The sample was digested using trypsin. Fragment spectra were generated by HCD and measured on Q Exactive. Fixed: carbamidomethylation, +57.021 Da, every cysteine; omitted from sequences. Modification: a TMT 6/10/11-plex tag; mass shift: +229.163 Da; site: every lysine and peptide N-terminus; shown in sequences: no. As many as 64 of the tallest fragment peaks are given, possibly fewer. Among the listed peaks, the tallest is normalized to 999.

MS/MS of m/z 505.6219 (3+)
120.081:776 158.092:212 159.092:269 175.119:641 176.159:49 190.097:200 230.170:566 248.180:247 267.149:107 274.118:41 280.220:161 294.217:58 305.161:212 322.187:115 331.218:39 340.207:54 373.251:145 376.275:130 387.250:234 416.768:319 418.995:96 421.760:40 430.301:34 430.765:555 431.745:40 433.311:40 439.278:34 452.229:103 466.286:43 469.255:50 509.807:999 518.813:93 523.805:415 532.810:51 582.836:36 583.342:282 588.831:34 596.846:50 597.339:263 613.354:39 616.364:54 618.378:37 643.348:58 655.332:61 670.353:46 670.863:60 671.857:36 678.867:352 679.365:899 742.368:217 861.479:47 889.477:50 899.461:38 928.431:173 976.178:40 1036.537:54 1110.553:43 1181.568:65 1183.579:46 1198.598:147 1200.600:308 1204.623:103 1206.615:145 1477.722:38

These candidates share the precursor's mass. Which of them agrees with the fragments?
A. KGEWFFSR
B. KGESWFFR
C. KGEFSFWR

Best fit: B
The counts of b and y ions that match are 6 for A, 11 for B and 6 for C.

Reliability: firm
Peak assignments: 120.08: imm. F; 175.12: y1; 230.17: intact tag; 430.77: b4++; 523.81: b5++; 159.09: imm. W; 597.34: b6++; 387.25: b3++; 742.37: y5; 305.16: y2-NH3; 158.09: y1-NH3; 928.43: y7; 322.19: y2; 452.23: y3-NH3; 655.33: y4; 294.22: b1++; 469.26: y3; 274.12: SW internal; 421.76: b4-H2O++; 588.83: b6-NH3++